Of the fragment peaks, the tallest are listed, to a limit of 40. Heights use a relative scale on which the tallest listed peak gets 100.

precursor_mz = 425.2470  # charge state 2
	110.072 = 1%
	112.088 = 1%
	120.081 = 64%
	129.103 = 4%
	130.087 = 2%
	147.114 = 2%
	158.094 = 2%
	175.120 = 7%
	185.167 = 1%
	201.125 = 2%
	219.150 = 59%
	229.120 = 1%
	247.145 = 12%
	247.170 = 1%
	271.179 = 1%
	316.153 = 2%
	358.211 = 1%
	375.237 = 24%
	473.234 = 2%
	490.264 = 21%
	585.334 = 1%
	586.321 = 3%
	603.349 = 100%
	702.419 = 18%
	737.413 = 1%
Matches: {"FVLDSLR": "almost certain"}
Modifications: none | Elemental formula: C39H64N10O11 | Precursor mass error: +4.5 ppm | Explained intensity: 96% | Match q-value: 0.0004 | Taxon: Acididesulfobacillus acetoxydans | Precursor neutral mass: 848.479 Da | Residues the ladder does not order: S5-L6
Annotated peaks: y1 +R = 175.12 | y3 +SL = 375.24 | y4 +D = 490.26 | y5 +L = 603.35 | y6 +V = 702.42 | b2 +FV = 247.15 | y1-NH3 = 158.09 | y2-NH3 = 271.18 | y3-NH3 = 358.21 | y4-NH3 = 473.23 | y5-H2O = 585.33 | y5-NH3 = 586.32 | a2 = 219.15 | SL internal = 201.13 | LD internal = 229.12 | LDS internal = 316.15 | imm(R-NH3) = 112.09 | imm(F) = 120.08

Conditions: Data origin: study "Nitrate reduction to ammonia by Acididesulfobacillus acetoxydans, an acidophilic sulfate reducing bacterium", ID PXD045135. The sample originates from Acididesulfobacillus acetoxydans. enzyme=trypsin. The spectra come from Orbitrap Exploris 480, and fragmentation was by HCD.